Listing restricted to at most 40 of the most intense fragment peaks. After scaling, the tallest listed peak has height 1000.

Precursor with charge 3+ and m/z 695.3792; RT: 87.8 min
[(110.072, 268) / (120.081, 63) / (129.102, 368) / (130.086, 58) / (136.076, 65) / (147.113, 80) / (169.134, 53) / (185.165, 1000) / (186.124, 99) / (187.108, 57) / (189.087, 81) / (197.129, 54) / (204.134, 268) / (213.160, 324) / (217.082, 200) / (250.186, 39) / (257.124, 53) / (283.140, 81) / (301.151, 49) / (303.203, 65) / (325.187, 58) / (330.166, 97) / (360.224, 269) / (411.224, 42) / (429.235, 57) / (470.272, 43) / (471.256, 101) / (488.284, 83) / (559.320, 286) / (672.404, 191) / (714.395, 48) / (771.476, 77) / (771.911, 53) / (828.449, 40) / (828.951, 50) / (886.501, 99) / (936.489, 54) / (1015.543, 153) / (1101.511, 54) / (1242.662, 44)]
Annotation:
y1-H2O	129.102
y1-NH3	130.086
y1	147.113
a2	185.165
y2-H2O	186.124
y2-NH3	187.108
internal SE-CO	189.087
y2	204.134
b2	213.160
internal SE	217.082
internal AQG	257.124
internal N[Deamidated]GK	301.151
y3	303.203
internal ISE	330.166
y4	360.224
b4-H2O	411.224
b4	429.235
y5-NH3	471.256
y5	488.284
y6	559.320
y7	672.404
y14^2	714.395
y8	771.476
y15^2	771.911
y16^2	828.449
y16^2+i	828.951
y9	886.501
y18^2	936.489
y10	1015.543
y12	1242.662
Top candidate: VISELN[Deamidated]GKNIEDVIAQGVGK
Match confidence: near certain
Precursor mass error: -0.2 ppm
Share of listed intensity explained: 85%
Bond coverage: 15 of 19
Observed mass: 2083.116 Da

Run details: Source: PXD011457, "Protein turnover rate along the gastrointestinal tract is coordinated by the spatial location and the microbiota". Organism(s): Mus musculus. Conditions of this sample: fraction: SAX fraction pH 3. Digestion was done with trypsin. Peptides were fragmented with HCD.